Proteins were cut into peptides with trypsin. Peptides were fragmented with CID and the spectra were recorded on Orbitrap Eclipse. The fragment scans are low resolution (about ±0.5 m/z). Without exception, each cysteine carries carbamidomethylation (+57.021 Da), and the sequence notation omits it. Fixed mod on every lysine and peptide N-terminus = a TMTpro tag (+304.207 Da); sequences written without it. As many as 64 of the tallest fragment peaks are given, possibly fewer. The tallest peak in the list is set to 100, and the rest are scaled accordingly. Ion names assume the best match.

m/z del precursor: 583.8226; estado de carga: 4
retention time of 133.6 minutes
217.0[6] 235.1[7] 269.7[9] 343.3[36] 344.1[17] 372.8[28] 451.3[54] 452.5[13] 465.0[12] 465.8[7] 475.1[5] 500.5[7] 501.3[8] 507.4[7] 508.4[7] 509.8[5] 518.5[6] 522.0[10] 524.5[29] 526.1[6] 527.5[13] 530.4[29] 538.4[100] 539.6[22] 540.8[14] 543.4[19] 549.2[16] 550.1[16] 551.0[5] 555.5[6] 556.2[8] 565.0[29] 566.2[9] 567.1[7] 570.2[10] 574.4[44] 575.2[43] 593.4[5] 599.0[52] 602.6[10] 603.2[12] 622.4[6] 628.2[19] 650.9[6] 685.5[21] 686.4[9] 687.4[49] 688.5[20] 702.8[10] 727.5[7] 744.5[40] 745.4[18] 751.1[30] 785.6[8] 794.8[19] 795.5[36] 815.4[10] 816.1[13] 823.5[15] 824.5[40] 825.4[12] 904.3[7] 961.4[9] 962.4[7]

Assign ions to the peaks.
* 269.7 = y2++
* 343.3 = y3++
* 451.3 = y1
* 538.4 = y2
* 539.6 = y2 M+1
* 565.0 = b8++
* 574.4 = b3
* 603.2 = y7++
* 685.5 = y3
* 686.4 = y3 M+1
* 687.4 = b4
* 688.5 = b4 M+1
* 744.5 = b5
* 745.4 = b5 M+1
* 751.1 = b11++
* 794.8 = y10++
* 823.5 = y11++ or b6-H2O
* 824.5 = b12++

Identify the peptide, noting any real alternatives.
* IGVIGPWTCDPFFSK: 99%